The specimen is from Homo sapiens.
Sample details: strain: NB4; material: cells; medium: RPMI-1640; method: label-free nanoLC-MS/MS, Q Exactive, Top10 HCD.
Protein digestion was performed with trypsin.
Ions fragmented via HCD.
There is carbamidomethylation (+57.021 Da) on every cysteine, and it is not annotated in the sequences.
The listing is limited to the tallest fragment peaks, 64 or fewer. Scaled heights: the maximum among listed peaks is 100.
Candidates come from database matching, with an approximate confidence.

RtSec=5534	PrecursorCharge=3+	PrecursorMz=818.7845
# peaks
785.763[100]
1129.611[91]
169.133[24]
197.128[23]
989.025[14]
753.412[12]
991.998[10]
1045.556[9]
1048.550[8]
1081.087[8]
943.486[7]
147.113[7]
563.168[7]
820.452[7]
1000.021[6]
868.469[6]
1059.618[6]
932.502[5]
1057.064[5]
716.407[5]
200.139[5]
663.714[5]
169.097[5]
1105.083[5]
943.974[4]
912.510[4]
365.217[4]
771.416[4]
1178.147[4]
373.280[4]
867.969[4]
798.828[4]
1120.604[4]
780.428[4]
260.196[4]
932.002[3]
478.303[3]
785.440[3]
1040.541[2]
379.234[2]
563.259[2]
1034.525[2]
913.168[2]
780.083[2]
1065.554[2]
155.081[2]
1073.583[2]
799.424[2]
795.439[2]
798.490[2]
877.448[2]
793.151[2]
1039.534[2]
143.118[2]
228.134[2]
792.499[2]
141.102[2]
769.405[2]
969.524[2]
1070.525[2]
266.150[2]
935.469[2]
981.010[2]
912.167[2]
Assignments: 147.113 = y1, 260.196 = y2, 373.280 = y3, 1059.618 = y9, 867.969 = y15++, 932.002 = y16++, 989.025 = y17++, 1045.556 = y18++, 1081.087 = y19++, 1129.611 = y20++, 753.412 = y20+++, 1178.147 = y21++, 785.763 = y21+++, 197.128 = b2, 365.217 = b4, 478.303 = b5, 379.234 = y7-NH3++, 785.440 = y14-H2O++, 1120.604 = y20-H2O++, 169.133 = a2, 141.102 = int PA-CO, 169.097 = int PA, 200.139 = int IN-CO, 228.134 = int IN, 266.150 = int PPA, 868.469 = y15++ isotope, 932.502 = y16++ isotope
Peptide candidates:
* VPPAINQFTQALDRQ(+0.98)TATQLLK (50%)
* VPPAINQFTQALDRQTATQ(+0.98)LLK (45%)
Same sequence; the site is what is uncertain.
Source protein: Large ribosomal subunit protein eL8 (RPL7A, P62424); Residues: 76-97; Species: Homo sapiens; Neutral mass: 2453.332 Da